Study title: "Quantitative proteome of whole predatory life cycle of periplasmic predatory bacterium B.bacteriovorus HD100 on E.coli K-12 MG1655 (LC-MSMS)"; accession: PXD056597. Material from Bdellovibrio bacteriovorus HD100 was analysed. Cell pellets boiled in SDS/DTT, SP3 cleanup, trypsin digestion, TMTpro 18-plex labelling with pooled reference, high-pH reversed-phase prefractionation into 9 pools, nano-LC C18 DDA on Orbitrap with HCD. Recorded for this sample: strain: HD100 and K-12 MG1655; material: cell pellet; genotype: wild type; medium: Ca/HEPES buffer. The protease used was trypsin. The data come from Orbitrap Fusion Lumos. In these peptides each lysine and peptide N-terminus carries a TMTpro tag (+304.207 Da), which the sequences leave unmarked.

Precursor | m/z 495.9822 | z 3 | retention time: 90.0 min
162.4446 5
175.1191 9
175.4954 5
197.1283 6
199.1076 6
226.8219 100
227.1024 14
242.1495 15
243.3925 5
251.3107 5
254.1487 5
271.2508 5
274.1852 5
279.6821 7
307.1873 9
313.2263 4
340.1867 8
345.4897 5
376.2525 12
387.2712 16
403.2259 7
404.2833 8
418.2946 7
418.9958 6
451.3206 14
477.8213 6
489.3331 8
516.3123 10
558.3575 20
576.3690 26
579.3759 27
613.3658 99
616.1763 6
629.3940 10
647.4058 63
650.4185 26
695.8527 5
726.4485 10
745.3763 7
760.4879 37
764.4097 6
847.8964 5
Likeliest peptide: ALSALIPELVR, 99%
Modified residues: only the fixed ones
Molecular formula: C62[13C]7H121N15[15N]2O18
Monoisotopic mass: 1484.9251 Da
Backbone bonds with an ion: 10 of 10
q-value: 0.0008
Source protein: Zinc protease (Bd3869, Q6MGQ5)
Residues: 314-324
Species: Bdellovibrio bacteriovorus
Stretches of unproven order: none
Identified fragments: 175.1191: y1 | 199.1076: int(PE-CO) | 227.1024: int(PE) | 274.1852: y2 | 307.1873: y5 2+ | 340.1867: int(IPE) | 376.2525: b1 | 387.2712: y3 | 489.3331: b2 | 516.3123: y4 | 558.3575: b3-H2O | 576.3690: b3 | 613.3658: y5 | 629.3940: b4-H2O | 647.4058: b4 | 726.4485: y6 | 760.4879: b5